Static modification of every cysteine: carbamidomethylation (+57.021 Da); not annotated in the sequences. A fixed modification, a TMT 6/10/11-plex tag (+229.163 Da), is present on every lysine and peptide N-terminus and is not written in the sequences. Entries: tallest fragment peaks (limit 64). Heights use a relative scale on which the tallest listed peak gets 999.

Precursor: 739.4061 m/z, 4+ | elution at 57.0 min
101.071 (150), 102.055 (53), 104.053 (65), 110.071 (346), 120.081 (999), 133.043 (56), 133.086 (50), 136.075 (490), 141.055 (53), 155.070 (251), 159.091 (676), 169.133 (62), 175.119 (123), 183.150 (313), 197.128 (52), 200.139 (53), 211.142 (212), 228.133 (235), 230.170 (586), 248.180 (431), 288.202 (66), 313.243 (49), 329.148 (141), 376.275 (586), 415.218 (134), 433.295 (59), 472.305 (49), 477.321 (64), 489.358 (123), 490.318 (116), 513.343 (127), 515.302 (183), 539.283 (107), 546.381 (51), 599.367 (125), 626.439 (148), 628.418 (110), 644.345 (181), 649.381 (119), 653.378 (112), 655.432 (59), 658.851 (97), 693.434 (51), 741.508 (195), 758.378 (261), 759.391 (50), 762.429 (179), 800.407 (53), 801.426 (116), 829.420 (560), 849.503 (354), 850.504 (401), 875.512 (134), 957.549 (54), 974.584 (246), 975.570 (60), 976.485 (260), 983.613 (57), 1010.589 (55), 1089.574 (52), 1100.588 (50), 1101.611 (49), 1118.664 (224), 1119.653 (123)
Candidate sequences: {"GDLENAFLNLVQCIQNKPLYF": "highly likely, 90%"}
Modified residues: only the fixed ones; Molecular formula: C130[13C]8H214N30[15N]2O37S; Theoretical neutral mass: 2953.5777 Da; Share of listed intensity explained: 37%; Cleavages seen: 9 of 20; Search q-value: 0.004; Observed mass: 2953.595 Da; Cleavage: one end was not made by the enzyme; Order taken from the database: G1-L3, N9-Q15, N16-K17, P18-L19, Y20-F21
Annotation: 120.081 immonium F, 230.170 intact tag, 829.420 b6, 136.075 immonium Y, 758.378 b5, 976.485 b7, 515.302 b3, 644.345 b4, 101.071 immonium Q, 329.148 y2, 801.426 a6, 539.283 y4, 133.043 immonium C(cam), 1010.589 y6, 102.055 immonium E, 1089.574 b8

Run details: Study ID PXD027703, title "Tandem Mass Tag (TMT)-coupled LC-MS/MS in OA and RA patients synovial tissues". Material from Homo sapiens was analysed. Conditions of this sample: run type: fraction series; material: synovial tissue; mixed groups: rheumatoid arthritis pools and osteoarthritis pools; extract: high pH reversed-phase peptide fraction. The peptides come from proteins digested with trypsin. Mass spectrometer Q Exactive, fragmentation HCD.